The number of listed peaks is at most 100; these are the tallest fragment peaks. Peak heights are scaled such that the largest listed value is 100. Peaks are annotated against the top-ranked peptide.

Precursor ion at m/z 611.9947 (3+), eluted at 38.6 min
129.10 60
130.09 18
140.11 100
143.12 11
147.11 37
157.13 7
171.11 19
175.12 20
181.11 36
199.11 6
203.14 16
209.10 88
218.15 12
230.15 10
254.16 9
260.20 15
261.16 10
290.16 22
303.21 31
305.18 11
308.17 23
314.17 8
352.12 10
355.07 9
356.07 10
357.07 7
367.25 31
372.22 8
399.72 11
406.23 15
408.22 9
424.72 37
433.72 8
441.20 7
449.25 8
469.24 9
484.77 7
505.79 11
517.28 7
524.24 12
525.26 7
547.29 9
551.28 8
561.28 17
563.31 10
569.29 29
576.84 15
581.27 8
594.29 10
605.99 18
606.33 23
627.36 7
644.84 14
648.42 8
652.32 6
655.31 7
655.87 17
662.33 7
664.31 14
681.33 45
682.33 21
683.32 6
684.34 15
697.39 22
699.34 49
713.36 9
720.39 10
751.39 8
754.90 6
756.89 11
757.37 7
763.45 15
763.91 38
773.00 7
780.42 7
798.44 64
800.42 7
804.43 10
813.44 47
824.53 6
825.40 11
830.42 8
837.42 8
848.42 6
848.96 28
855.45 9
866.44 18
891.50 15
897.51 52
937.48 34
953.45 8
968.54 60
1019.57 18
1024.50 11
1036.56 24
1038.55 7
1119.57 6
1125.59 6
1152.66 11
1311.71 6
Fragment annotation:
y1+ 147.11
y2+ 218.15
y3+ 305.18
y4+ 406.23
y5+ 569.29
y6+ 697.39
y7+ 798.44
y7++ 399.72
y8+ 897.51
y8++ 449.25
y9+ 968.54
y9++ 484.77
y10+ 1152.66
y10++ 576.84
y11++ 627.36
y12++ 655.87
y13++ 720.39
y14++ 763.91
y15++ 813.44
y16++ 848.96
b2+ 209.10
b3+ 308.17
b5+ 524.24
b6+ 581.27
b7+ 682.33
b8+ 866.44
b8++ 433.72
b9+ 937.48
b9++ 469.24
b10+ 1036.56
y1-H2O+ 129.10
y1-NH3+ 130.09
y5-H2O+ 551.28
y7-H2O+ 780.42
y14-H2O++ 754.90
y15-H2O++ 804.43
b3-H2O+ 290.16
b7-H2O+ 664.31
b8-H2O+ 848.42
b8-H2O++ 424.72
b11-H2O+ 1119.57
b14-NH3++ 756.89
a2+ 181.11
precursor-H2O+++ 605.99
precursor-NH3+++ 606.33
AV-CO internal 143.12
AV internal 171.11
TK internal 230.15
Proposed peptide: HAVSEGTK(+56.03)AVTKYTSAK, probability 0.90
PTMs: propionylation on K8; Monoisotopic mass: 1832.9632 Da; Mass error: -0.5 ppm; Explained intensity: 60%; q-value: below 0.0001; Measured neutral mass: 1832.962 Da; Residues the ladder does not order: none

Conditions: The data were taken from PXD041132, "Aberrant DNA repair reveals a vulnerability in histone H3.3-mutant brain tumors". The sample is from Homo sapiens. The sample: strain: U2OS; material: cells (histone gel bands from total extract). Digestion protease: trypsin. Spectra were acquired by HCD fragmentation; the instrument was Q Exactive HF.